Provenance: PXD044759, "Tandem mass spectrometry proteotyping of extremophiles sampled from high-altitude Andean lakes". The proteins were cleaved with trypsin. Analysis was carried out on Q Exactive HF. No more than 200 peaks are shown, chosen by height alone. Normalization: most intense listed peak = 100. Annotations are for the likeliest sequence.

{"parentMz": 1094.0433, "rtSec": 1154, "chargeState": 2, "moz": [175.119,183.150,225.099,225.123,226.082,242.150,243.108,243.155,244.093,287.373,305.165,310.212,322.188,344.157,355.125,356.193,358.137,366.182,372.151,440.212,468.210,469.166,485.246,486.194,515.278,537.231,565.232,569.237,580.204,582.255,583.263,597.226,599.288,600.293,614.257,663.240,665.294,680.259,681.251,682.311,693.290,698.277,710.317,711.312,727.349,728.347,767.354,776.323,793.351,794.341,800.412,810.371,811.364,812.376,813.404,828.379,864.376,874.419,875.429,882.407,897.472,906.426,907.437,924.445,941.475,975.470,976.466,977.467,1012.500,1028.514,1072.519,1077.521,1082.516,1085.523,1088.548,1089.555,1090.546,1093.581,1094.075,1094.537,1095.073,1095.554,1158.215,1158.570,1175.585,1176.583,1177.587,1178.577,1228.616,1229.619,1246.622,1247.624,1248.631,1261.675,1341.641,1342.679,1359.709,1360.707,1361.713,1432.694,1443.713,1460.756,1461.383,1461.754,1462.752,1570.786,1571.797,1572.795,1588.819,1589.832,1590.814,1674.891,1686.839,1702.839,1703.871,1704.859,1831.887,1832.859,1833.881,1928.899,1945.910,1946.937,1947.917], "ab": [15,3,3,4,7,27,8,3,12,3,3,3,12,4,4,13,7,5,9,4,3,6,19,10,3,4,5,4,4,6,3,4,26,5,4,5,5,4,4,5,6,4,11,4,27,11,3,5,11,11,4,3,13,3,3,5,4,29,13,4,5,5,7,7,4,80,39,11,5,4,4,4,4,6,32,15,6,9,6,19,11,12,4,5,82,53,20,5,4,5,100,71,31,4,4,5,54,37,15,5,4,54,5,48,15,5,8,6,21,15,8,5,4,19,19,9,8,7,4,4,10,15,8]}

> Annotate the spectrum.
y1 (175.119) | b2-NH3 (225.123) | int. NE-H2O (226.082) | b2 (242.150) | int. QN (243.108) | b2 iso1 (243.155) | int. NE (244.093) | y2-NH3 (305.165) | y2 (322.188) | int. NQT (344.157) | b3 (356.193) | int. NEN (358.137) | int. QNE (372.151) | b4-NH3 (468.210) | y3 (485.246) | int. QNEN (486.194) | b5-NH3 (582.255) | b5-NH3 iso1 (583.263) | b5 (599.288) | b5 iso1 (600.293) | b6-NH3 (710.317) | b6 (727.349) | b6 iso1 (728.347) | b7-H2O (810.371) | b7-NH3 (811.364) | b7 (828.379) | y6 (874.419) | y6 iso1 (875.429) | y15-H2O++ (907.437) | b8-NH3 (924.445) | b8 (941.475) | y7 (975.470) | y7 iso1 (976.466) | y7 iso2 (977.467) | b9 (1012.500) | y17-H2O++ (1028.514) | b10-NH3 (1082.516) | prec-NH3++ (1085.523) | y8 (1088.548) | y8 iso1 (1089.555) | y9-NH3 (1158.570) | y9 (1175.585) | y9 iso1 (1176.583) | y9 iso2 (1177.587) | y10-H2O (1228.616) | y10-NH3 (1229.619) | y10 (1246.622) | y10 iso1 (1247.624) | y10 iso2 (1248.631) | y11-NH3 (1342.679) | y11 (1359.709) | y11 iso1 (1360.707) | y11 iso2 (1361.713) | b13-NH3 (1443.713) | b13 (1460.756) | b13 iso1 (1461.754) | b13 iso2 (1462.752) | b14-H2O (1570.786) | b14-NH3 (1571.797) | b14-NH3 iso1 (1572.795) | b14 (1588.819) | b14 iso1 (1589.832) | b15 (1702.839) | y15 (1831.887) | y16-NH3 (1928.899) | y16 (1945.910)

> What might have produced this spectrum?
IQNENQTLASITFQNYFR
Confidence: 99%
Other candidates: none in contention

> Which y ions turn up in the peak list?
y1, y2, y3, y6, y7, y8, y9, y10, y11, y15 and y16.

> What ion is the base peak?
m/z 1246.622 is y10: the last 10 residues (ASITFQNYFR), charge 1+.